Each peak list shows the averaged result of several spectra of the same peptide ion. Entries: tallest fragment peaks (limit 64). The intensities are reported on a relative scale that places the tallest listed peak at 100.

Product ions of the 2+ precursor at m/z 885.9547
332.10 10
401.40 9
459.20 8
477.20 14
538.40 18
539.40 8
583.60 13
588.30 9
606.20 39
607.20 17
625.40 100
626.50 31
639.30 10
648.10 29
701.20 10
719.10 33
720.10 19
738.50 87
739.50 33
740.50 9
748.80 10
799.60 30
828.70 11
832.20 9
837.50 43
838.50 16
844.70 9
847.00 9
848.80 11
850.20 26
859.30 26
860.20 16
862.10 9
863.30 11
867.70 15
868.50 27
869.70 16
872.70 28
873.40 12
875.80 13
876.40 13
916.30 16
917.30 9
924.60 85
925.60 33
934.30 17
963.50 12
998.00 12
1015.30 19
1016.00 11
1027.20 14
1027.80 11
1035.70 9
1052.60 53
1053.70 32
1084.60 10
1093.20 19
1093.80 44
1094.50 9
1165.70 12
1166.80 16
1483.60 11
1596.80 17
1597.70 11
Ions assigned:
ion	m/z
y3	401.40
y4	538.40
y5	625.40
y6	738.50
y7	837.50
y8	924.60
y9	1052.60
y10	1165.70
y10^2	583.60
y11^2	648.10
b4	477.20
b5	606.20
b6	719.10
b8	934.30
b13	1483.60
b14	1596.80
b4-H2O	459.20
b6-H2O	701.20
b8-H2O	916.30
y4+i	539.40
b5+i	607.20
y5+i	626.50
b6+i	720.10
y6+i	739.50
y7+i	838.50
b8-H2O+i	917.30
y8+i	925.60
y9+i	1053.70
b14+i	1597.70
ID: Q[Gln->pyro-Glu]YSDELQSVISHLLR - 0.99
Formula: C78H123N21O26
Monoisotopic mass: 1769.8948 Da
Order not fixed by the main ion series: Q1-D4

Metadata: The material is from Rattus norvegicus. Spectra were acquired by CID fragmentation. The fragment scans are low resolution (about ±0.5 m/z).